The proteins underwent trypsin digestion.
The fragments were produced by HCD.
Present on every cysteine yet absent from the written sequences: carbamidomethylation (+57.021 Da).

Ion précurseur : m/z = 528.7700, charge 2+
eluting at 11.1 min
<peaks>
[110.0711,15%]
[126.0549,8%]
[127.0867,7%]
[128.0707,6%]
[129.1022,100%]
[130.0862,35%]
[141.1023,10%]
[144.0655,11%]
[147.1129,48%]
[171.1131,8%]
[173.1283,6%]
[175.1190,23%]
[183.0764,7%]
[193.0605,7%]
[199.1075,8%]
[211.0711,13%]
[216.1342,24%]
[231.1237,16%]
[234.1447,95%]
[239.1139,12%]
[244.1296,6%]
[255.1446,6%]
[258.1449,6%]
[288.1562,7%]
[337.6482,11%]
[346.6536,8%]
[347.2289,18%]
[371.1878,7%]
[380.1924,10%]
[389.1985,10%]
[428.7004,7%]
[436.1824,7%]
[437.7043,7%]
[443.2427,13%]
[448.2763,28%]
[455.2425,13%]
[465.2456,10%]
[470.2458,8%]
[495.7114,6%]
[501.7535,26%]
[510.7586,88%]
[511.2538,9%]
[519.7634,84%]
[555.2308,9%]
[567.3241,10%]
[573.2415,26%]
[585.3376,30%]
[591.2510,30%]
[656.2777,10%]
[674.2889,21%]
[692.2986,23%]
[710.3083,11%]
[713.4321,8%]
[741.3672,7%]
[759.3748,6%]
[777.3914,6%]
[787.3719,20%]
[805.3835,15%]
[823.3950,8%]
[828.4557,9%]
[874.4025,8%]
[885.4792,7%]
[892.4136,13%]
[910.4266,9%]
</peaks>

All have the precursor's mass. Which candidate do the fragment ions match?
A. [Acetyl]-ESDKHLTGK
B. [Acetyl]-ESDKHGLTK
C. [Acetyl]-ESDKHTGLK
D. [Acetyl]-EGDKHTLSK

Chosen: D ([Acetyl]-EGDKHTLSK).

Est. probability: 0.99
Fragment matches:
ion	m/z
y(1)	147.1129
y(2)	234.1447
y(3)	347.2289
y(4)	448.2763
y(5)	585.3376
y(6)	713.4321
y(7)	828.4557
y(8)	885.4792
y(8)(2+)	443.2427
b(6)	710.3083
b(7)	823.3950
b(8)	910.4266
y(1)-H2O	129.1022
y(1)-NH3	130.0862
y(2)-H2O	216.1342
y(5)-H2O	567.3241
b(2)-H2O	211.0711
b(5)-H2O	591.2510
b(6)-H2O	692.2986
b(6)-H2O(2+)	346.6536
b(7)-H2O	805.3835
b(8)-H2O	892.4136
a(1)	144.0655
precursor-H2O(2+)	519.7634
HT internal	239.1139
DK internal	244.1296
imm(H)	110.0711